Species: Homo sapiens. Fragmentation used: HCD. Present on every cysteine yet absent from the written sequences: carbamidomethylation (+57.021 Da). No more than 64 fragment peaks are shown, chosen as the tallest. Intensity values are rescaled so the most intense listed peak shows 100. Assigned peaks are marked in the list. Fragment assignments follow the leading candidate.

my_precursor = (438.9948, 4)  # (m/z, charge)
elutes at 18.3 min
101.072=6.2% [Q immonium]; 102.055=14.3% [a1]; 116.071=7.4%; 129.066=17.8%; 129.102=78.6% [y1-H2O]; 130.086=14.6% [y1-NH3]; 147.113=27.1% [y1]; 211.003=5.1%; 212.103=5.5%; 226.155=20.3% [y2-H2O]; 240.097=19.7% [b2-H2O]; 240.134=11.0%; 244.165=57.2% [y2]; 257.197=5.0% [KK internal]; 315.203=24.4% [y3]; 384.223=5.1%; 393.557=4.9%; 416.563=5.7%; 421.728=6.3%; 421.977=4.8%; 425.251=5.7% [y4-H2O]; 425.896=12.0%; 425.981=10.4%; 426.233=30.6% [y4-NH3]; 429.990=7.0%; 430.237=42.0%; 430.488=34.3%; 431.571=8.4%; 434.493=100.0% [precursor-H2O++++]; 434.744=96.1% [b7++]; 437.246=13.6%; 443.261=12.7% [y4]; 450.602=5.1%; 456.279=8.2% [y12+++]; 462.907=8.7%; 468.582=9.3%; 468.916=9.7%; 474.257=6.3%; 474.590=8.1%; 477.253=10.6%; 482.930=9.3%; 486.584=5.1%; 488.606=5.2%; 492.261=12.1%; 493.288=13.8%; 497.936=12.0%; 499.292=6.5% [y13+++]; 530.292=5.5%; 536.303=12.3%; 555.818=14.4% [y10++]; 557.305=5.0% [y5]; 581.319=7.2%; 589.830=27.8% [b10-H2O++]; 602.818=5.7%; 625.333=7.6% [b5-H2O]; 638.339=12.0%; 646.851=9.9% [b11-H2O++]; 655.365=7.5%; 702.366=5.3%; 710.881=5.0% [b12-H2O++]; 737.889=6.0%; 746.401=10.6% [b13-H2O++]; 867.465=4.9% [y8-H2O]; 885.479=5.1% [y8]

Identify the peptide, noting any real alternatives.
EQEKKPKKEANQAPK
Confidence: 0.99

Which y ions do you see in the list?
y1, y2, y3, y4, y5, y8, y10, y12 and y13.